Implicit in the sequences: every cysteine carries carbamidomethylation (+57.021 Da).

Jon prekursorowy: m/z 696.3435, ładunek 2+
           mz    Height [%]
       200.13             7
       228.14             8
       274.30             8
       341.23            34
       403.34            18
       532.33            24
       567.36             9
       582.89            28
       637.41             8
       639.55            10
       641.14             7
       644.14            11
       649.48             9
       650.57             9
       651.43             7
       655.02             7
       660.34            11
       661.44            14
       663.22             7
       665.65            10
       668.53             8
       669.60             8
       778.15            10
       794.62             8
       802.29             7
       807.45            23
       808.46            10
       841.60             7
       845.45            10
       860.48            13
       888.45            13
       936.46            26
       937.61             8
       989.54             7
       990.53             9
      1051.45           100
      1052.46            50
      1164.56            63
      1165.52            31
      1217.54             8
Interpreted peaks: a2 200.13, b2 228.14, y2 274.30, b3 341.23, y3 403.34, y4 532.33, b5-18 567.36, y9^2+ 582.89, y10^2+ 639.55, y5-18 661.44, y6 807.45, y6 13C 808.46, b7 860.48, y7 936.46, y7 13C 937.61, b8 989.54, y8 1051.45, y8 13C 1052.46, y9 1164.56, y9 13C 1165.52, b10 1217.54
Best hit: NLIDEQFEEVR, probability 0.99
Modifications: none
Precursor error: -0.3 ppm
Matched intensity: 75%
Bonds covered: 9 of 10
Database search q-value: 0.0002
Protein match: Cilia- and flagella-associated protein 45 (TCDM_03323, V5BJP2)
Precursor neutral mass: 1390.672 Da
Residues the ladder does not order: Q6-F7

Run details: Biological source: Trypanosoma cruzi Dm28c. Conditions of this sample: strain: Dm28c; genotype: wild type. For digestion, trypsin was used. The mass spectrometer used for acquisition was LTQ Orbitrap XL ETD. Fragment tolerance: 0.5 m/z.